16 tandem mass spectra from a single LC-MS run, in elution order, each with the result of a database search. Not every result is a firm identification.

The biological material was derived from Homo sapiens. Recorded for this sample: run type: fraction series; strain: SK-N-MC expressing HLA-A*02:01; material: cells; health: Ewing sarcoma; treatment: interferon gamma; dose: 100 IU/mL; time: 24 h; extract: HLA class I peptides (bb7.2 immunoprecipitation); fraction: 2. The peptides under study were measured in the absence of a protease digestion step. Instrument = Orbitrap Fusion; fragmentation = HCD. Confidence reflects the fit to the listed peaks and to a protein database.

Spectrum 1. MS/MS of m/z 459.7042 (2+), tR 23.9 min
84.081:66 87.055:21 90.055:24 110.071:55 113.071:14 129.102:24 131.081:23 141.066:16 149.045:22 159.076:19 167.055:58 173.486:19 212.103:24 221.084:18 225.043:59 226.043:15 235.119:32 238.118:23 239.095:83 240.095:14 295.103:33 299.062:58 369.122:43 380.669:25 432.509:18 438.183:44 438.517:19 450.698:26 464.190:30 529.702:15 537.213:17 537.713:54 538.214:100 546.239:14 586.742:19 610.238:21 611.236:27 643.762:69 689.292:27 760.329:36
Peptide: GTAGDM[Oxidation]HTL
Match confidence: uncertain
Annotation:
84.081 66 none
87.055 21 none
90.055 24 none
110.071 55 Imm-H
113.071 14 none
129.102 24 none
131.081 23 a2
141.066 16 b2-H2O
149.045 22 none
159.076 19 b2
167.055 58 none
173.486 19 none
212.103 24 b3-H2O
221.084 18 none
225.043 59 none
226.043 15 none
235.119 32 none
238.118 23 none
239.095 83 none
240.095 14 none
295.103 33 none
299.062 58 none
369.122 43 none
380.669 25 y7²⁺
432.509 18 none
438.183 44 none
438.517 19 none
450.698 26 p-H2O²⁺
464.190 30 none
529.702 15 none
537.213 17 none
537.713 54 none
538.214 100 none
546.239 14 none
586.742 19 none
610.238 21 none
611.236 27 none
643.762 69 none
689.292 27 y6
760.329 36 y7

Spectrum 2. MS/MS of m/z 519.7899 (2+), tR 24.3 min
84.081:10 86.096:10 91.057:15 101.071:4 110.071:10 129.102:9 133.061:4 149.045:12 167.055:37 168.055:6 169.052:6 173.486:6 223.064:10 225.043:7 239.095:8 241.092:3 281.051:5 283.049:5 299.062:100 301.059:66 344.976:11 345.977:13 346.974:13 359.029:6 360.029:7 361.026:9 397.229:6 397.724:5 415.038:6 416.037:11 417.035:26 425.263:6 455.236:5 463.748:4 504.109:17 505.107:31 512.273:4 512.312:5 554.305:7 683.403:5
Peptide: no reliable match

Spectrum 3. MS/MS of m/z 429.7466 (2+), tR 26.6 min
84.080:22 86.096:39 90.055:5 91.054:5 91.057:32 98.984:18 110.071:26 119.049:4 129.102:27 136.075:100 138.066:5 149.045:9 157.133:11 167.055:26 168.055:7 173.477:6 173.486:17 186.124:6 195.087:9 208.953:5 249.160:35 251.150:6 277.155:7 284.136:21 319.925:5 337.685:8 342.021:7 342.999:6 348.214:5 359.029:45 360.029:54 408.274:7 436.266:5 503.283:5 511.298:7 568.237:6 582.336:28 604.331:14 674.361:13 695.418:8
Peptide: YLGKIHGA
Match confidence: uncertain
Other contenders: YLAKVHQ, outside chance
Annotation for the first candidate:
84.080 22 Imm-K-NH3
86.096 39 Imm-L/I
90.055 5 y1
91.054 5 none
91.057 32 none
98.984 18 none
110.071 26 Imm-H
119.049 4 none
129.102 27 none
136.075 100 Imm-Y
138.066 5 none
149.045 9 none
157.133 11 none
167.055 26 none
168.055 7 none
173.477 6 none
173.486 17 none
186.124 6 int GK
195.087 9 int HG
208.953 5 none
249.160 35 a2
251.150 6 int IH
277.155 7 b2
284.136 21 y3
319.925 5 none
337.685 8 none
342.021 7 none
342.999 6 none
348.214 5 y7²⁺
359.029 45 none
360.029 54 none
408.274 7 none
436.266 5 int GKIH
503.283 5 none
511.298 7 none
568.237 6 none
582.336 28 y6
604.331 14 none
674.361 13 none
695.418 8 y7

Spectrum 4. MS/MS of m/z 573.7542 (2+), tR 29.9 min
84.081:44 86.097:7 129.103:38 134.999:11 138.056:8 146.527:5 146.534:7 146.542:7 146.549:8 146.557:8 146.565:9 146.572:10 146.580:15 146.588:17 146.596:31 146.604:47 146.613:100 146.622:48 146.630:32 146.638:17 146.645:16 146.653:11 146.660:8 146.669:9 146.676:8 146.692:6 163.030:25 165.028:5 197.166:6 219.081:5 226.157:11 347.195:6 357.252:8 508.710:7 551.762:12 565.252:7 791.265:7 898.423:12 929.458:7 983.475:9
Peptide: no reliable match

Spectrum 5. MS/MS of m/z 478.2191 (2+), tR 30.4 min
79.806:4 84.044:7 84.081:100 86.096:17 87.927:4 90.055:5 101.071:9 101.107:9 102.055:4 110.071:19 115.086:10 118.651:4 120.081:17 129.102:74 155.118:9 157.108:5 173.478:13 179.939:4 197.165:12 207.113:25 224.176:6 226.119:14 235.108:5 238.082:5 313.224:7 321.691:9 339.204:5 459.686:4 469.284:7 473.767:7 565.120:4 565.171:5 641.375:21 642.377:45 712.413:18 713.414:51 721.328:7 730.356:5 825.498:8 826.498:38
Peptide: no reliable match

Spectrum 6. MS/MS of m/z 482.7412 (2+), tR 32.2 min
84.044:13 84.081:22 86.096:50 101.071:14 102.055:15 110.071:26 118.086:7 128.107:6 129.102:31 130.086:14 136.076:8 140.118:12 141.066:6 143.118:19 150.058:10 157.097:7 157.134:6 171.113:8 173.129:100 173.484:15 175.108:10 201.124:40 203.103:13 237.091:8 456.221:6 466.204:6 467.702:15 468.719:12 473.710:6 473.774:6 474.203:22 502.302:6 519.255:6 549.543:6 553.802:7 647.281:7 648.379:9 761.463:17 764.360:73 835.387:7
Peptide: TVSSATHYV
Match confidence: uncertain
Annotation:
84.044 13 none
84.081 22 none
86.096 50 none
101.071 14 none
102.055 15 none
110.071 26 Imm-H
118.086 7 y1
128.107 6 none
129.102 31 none
130.086 14 none
136.076 8 Imm-Y
140.118 12 none
141.066 6 none
143.118 19 none
150.058 10 none
157.097 7 none
157.134 6 none
171.113 8 none
173.129 100 a2
173.484 15 none
175.108 10 none
201.124 40 b2
203.103 13 none
237.091 8 none
456.221 6 none
466.204 6 none
467.702 15 none
468.719 12 none
473.710 6 none
473.774 6 none
474.203 22 none
502.302 6 none
519.255 6 y4
549.543 6 none
553.802 7 none
647.281 7 none
648.379 9 none
761.463 17 none
764.360 73 y7
835.387 7 none

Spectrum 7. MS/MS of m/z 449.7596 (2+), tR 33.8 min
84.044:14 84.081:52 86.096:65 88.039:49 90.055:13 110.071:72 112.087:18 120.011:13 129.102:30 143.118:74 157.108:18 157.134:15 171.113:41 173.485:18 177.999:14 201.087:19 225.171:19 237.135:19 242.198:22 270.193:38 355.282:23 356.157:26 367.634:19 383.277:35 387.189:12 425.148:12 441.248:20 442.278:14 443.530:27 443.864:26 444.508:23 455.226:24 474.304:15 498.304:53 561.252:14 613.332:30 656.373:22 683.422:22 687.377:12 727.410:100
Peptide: unassigned

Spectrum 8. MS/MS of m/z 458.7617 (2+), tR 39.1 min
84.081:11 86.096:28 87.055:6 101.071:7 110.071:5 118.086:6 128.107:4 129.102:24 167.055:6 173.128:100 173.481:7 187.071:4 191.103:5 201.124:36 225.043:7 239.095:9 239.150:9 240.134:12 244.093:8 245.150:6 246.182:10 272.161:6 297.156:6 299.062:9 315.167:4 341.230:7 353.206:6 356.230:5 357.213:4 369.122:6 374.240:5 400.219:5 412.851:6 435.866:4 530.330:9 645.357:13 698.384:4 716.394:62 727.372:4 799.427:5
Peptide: no confident match

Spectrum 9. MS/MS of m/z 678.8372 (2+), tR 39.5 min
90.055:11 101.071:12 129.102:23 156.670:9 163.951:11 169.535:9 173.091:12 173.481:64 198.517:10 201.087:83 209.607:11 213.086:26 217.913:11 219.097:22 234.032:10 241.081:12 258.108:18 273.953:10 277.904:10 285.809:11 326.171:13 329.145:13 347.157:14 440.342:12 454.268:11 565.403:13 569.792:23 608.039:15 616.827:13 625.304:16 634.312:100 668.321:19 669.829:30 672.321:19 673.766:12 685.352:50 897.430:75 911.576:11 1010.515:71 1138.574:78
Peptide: KLAEENPDLQEA
Match confidence: probable
Precursor error: +2.2 ppm
Annotation:
90.055 11 y1
101.071 12 Imm-Q
129.102 23 none
156.670 9 none
163.951 11 none
169.535 9 none
173.091 12 none
173.481 64 none
198.517 10 none
201.087 83 y2-H2O
209.607 11 none
213.086 26 int PD
217.913 11 none
219.097 22 y2
234.032 10 none
241.081 12 none
258.108 18 int QE
273.953 10 none
277.904 10 none
285.809 11 none
326.171 13 int PDL
329.145 13 y3-H2O
347.157 14 y3
440.342 12 none
454.268 11 none
565.403 13 none
569.792 23 b10²⁺
608.039 15 none
616.827 13 none
625.304 16 b11-H2O²⁺
634.312 100 b11²⁺
668.321 19 b6-NH3
669.829 30 p-H2O²⁺
672.321 19 y6
673.766 12 none
685.352 50 b6
897.430 75 b8
911.576 11 none
1010.515 71 b9
1138.574 78 b10

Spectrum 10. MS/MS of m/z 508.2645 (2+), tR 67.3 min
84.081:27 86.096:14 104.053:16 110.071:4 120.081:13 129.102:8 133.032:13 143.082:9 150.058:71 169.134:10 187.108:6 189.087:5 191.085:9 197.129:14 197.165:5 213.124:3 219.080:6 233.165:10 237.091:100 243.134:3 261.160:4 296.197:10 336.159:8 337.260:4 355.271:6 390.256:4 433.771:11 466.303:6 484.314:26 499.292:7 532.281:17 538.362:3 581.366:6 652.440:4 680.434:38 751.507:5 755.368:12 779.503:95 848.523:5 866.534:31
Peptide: unassigned
Several fragments fit a peptide of similar m/z: KLLEPVVSM (2+), giving y1 150.06, y2 237.09, y3 336.16, b3 355.27, b4 484.31, y5 532.28, b5 581.37, b6 680.43, b7 779.50, b8 866.53

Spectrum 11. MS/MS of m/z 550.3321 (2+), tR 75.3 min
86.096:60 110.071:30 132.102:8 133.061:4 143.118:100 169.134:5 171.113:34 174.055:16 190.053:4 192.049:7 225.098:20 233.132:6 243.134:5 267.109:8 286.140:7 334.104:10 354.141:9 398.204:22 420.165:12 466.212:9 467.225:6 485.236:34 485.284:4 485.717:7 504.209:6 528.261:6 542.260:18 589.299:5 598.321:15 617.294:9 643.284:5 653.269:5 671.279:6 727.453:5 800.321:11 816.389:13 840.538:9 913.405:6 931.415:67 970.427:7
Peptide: no confident match

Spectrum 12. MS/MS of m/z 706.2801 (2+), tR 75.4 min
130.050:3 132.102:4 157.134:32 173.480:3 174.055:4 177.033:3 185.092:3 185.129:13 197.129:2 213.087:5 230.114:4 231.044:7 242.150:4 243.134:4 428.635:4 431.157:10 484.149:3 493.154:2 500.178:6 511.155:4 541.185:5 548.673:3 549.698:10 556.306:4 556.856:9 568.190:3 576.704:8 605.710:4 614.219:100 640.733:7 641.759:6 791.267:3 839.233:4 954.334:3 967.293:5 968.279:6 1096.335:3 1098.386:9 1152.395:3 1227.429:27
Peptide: not identified

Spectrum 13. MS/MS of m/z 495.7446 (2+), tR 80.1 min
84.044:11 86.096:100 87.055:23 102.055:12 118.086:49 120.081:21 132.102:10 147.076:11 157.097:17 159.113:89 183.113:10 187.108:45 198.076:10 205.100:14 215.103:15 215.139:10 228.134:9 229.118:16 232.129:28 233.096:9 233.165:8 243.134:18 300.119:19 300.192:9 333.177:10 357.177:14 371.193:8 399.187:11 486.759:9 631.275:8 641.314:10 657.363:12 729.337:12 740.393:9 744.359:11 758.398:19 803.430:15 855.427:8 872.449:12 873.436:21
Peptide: unidentified

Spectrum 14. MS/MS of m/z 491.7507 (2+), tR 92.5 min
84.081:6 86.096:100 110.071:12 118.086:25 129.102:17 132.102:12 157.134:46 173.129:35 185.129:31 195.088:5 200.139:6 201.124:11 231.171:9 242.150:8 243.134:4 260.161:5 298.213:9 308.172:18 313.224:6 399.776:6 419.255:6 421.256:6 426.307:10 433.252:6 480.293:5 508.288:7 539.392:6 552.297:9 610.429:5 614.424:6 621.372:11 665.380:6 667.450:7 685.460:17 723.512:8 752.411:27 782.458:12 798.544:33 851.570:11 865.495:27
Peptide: unknown

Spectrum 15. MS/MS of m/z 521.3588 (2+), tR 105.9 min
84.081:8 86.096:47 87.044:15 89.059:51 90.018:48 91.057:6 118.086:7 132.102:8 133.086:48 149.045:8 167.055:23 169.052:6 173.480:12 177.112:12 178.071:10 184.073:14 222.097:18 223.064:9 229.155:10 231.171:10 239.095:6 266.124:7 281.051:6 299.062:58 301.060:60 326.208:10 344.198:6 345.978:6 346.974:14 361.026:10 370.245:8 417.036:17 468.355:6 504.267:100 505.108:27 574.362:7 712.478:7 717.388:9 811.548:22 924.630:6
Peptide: KILIPFVLV
Match confidence: favoured
Annotation:
84.081 8 Imm-K-NH3
86.096 47 Imm-L/I
87.044 15 none
89.059 51 none
90.018 48 none
91.057 6 none
118.086 7 y1
132.102 8 none
133.086 48 none
149.045 8 none
167.055 23 none
169.052 6 none
173.480 12 none
177.112 12 none
178.071 10 none
184.073 14 none
222.097 18 none
223.064 9 none
229.155 10 none
231.171 10 y2
239.095 6 none
266.124 7 none
281.051 6 none
299.062 58 none
301.060 60 none
326.208 10 none
344.198 6 none
345.978 6 none
346.974 14 none
361.026 10 none
370.245 8 none
417.036 17 none
468.355 6 b4
504.267 100 none
505.108 27 none
574.362 7 y5
712.478 7 b6
717.388 9 none
811.548 22 b7
924.630 6 b8

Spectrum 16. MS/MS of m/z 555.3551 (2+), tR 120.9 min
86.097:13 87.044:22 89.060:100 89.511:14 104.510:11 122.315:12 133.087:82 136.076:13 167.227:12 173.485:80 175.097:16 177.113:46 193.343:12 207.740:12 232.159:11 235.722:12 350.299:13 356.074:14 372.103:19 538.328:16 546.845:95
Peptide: unassigned